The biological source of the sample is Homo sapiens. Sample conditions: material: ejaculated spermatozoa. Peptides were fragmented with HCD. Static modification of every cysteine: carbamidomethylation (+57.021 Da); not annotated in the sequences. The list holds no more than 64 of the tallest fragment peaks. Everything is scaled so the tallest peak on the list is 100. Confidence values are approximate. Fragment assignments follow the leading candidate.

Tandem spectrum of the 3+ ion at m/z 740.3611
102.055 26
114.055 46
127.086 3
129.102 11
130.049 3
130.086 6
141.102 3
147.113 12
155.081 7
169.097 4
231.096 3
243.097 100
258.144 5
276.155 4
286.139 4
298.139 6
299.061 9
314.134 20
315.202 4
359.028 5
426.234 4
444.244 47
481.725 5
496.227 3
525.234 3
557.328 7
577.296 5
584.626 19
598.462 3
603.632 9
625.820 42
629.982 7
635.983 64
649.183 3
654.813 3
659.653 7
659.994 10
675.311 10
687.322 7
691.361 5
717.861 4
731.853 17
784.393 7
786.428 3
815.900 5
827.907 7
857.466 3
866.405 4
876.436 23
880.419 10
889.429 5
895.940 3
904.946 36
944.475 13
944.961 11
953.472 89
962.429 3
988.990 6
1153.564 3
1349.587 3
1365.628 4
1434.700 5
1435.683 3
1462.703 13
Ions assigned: 147.11 (y1 +K); 276.16 (y2 +E); 444.24 (y4 +PA); 557.33 (y5 +L); 786.43 (y7 +TQ); 857.47 (y8 +A); 691.36 (y13²⁺); 784.39 (y15²⁺ +GE); 827.91 (y16²⁺ +S); 876.44 (y17²⁺ +P); 904.95 (y18²⁺ +G); 953.47 (y19²⁺ +P); 635.98 (y19³⁺); 988.99 (y20²⁺ +A); 114.06 (b1 +[Acetyl]-A); 243.10 (b2 +E); 314.13 (b3 +A); 129.10 (y1-H2O); 130.09 (y1-NH3); 258.14 (y2-H2O); 426.23 (y4-H2O); 895.94 (y18-H2O²⁺); 944.48 (y19-H2O²⁺); 944.96 (y19-NH3²⁺); 286.14 (a3); 127.09 (int PG-CO); 141.10 (int AP-CO); 155.08 (int PG); 169.10 (int AP); 298.14 (int EAP); 102.06 (Imm-E)
Match: [Acetyl]-AEAPGPSGESRGHSATQLPAEK (99%)
Bonds covered: 14 of 21 | Neutral mass: 2218.061 Da | Residues the ladder does not order: G8-E9, S10-S14, T16-Q17, P19-A20